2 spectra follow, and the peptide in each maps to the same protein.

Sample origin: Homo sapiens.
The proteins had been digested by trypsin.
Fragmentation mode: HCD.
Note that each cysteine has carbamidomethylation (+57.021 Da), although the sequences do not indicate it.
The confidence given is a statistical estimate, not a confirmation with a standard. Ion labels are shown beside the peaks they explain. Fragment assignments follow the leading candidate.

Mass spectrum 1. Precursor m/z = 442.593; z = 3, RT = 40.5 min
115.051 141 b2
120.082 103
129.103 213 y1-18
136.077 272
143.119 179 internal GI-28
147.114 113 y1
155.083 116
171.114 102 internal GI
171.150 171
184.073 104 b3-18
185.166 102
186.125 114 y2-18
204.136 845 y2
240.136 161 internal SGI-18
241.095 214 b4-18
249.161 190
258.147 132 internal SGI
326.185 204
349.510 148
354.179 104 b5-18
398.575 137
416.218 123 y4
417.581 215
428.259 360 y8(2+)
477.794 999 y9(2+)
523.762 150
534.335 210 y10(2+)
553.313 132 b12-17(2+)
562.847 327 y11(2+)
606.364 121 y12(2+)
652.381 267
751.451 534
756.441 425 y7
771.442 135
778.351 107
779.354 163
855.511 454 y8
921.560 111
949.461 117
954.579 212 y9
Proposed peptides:
- GGSGIVVARLPDGK	99%

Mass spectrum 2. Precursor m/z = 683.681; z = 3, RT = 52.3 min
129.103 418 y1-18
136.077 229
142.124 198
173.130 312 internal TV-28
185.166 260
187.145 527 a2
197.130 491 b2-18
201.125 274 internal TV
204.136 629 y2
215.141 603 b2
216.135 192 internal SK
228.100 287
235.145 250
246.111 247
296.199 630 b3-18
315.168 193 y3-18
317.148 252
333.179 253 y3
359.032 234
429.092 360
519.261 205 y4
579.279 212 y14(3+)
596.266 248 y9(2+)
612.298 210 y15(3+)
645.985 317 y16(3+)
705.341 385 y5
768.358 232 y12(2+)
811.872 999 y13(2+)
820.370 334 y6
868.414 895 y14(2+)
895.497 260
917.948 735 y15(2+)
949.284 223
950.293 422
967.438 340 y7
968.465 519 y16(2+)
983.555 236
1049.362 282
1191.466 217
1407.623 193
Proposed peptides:
- ITVISKTDSHFDWWEGK	99%

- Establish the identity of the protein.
  SH3 domain-containing YSC84-like protein 1 (SH3YL1, Q96HL8).

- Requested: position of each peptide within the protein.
  GGSGIVVARLPDGK (63-76), ITVISKTDSHFDWWEGK (310-326).

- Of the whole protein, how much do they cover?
  31 of 342 residues; coverage 9%.